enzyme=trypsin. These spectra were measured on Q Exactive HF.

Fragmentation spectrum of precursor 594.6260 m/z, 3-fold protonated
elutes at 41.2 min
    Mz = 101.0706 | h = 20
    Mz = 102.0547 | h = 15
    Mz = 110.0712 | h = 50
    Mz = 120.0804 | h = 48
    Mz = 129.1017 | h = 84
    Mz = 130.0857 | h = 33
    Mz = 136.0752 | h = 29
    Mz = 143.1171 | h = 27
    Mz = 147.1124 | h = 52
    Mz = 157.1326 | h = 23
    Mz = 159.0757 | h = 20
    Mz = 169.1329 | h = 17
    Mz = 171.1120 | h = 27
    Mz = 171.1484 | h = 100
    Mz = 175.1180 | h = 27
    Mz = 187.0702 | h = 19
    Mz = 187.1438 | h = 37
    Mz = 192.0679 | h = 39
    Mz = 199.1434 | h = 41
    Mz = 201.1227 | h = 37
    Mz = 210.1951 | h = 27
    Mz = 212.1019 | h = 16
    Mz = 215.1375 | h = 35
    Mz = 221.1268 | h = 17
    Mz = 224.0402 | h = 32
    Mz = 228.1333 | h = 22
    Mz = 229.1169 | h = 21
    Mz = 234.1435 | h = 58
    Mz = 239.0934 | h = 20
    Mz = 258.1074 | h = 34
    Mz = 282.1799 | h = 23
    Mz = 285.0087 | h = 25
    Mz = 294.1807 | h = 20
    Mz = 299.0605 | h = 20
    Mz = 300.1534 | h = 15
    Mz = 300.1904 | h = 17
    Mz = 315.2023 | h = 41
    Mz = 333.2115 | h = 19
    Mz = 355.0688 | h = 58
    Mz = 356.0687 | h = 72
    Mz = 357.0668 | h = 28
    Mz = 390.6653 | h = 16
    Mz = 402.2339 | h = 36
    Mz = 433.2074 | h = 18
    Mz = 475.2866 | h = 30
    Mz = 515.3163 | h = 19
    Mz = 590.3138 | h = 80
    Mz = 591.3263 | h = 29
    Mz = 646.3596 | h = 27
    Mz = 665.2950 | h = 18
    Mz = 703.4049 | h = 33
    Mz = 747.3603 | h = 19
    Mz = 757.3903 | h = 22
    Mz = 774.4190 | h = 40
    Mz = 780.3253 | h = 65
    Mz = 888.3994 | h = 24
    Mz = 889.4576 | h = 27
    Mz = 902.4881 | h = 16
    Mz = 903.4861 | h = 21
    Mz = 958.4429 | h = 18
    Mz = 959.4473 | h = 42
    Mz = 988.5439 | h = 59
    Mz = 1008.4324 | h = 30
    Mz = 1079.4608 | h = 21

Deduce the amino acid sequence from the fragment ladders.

Neutral precursor mass: 1780.856 Da, from m/z 594.6260 at charge 3+.

y ladder as read from the C-terminus, with water plus a proton (19.018) as the base:
y1 147.1124: +128.0946 = K
y2 234.1435: +87.0311 = S
y3 333.2115: +99.0680 = V
y5 475.2866: +142.0751 = a gap consistent with A + A
y6 590.3138: +115.0272 = D
y7 703.4049: +113.0911 = L/I
y9 889.4576: +186.0527 = tentatively A + D, or E + G, order unknown
Difference between MH+ and the last y ion: 892.41 = a stretch that the mass alone does not identify

In the b series, reading runs from the N-terminus and begins at a proton (1.007):
b(n) 665.2950: +664.2877 = a stretch that the mass alone does not identify
b(n) 780.3253: +115.0303 = D
b(n) 1008.4324: +228.1071 = tentatively D + L/I, or E + V, or M + P, order unknown
b(n) 1079.4608: +71.0284 = A

Given the precursor mass, the b ion at 780.3253 and the y ion at 889.4576 break bonds that are 113.09 apart: L/I
Given the precursor mass, the b ion at 1008.4324 and the y ion at 889.4576 break bonds that are 115.02 apart: D

So far the sequence reads (664.2877 Da)DLDALD(142.0751 Da)VSK, with masses in place of the unread parts. L stands for leucine or isoleucine, which have the same mass.

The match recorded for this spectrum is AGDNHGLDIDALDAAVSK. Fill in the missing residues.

The gap of 664.2877 is AGDNHGL, calculated 664.293.
The gap of 142.0751 is AA, calculated 142.074.
Its calculated mass is 1780.859 Da, and the precursor gives 1780.856.

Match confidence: 99%
Labelled peaks: 101.0706 = a2, 110.0712 = immonium H, 129.1017 = y1-H2O, 130.0857 = y1-NH3, 147.1124 = y1, 234.1435 = y2, 239.0934 = b5-H2O(2+), 258.1074 = int DAA, 300.1534 = int IDA, 315.2023 = y3-H2O, 333.2115 = y3, 390.6653 = b8(2+), 475.2866 = y5, 590.3138 = y6, 665.2950 = b7, 703.4049 = y7, 780.3253 = b8, 889.4576 = y9, 1008.4324 = b10, 1079.4608 = b11